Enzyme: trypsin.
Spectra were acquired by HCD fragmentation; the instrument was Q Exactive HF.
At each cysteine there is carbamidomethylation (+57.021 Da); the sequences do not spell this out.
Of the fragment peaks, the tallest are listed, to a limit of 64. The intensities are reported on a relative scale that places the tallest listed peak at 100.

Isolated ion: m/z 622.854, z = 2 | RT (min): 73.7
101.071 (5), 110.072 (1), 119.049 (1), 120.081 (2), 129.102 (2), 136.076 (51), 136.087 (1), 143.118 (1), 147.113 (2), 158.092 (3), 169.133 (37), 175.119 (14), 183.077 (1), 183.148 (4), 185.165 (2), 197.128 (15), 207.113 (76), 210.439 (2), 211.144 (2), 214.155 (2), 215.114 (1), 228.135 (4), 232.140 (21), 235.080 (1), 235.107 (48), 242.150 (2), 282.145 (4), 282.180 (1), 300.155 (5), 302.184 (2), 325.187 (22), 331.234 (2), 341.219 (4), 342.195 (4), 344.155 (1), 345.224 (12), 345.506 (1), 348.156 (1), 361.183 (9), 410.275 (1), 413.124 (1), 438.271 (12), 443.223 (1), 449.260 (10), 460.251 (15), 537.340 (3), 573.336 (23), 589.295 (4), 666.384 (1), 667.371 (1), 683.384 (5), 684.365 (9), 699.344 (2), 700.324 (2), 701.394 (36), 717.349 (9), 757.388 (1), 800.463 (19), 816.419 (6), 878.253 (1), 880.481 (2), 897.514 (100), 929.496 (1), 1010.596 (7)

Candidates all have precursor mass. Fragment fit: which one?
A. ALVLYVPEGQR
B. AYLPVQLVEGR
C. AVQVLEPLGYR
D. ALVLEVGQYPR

The answer is B, AYLPVQLVEGR.

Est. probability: 0.99
Peak labels:
immonium Q 101.071
immonium Y 136.076
y_1-17 158.092
int(PV-28) 169.133
y_1 175.119
int(LP-28) 183.148
int(PV) 197.128
a_2 207.113
int(LP) 211.144
int(QL-28) 214.155
y_2-17 215.114
int(VQ) 228.135
y_2 232.140
b_2 235.107
int(QL) 242.150
int(PVQ) 325.187
int(VQL) 341.219
y_6-18^2 342.195
y_3-17 344.155
y_3 361.183
int(LPVQ) 438.271
y_4-17 443.223
y_8^2 449.260
y_4 460.251
int(PVQLV) 537.340
y_5 573.336
int(PVQLVE) 666.384
y_6-18 683.384
y_6-17 684.365
y_6 701.394
y_7 800.463
y_8-17 880.481
y_8 897.514
y_9 1010.596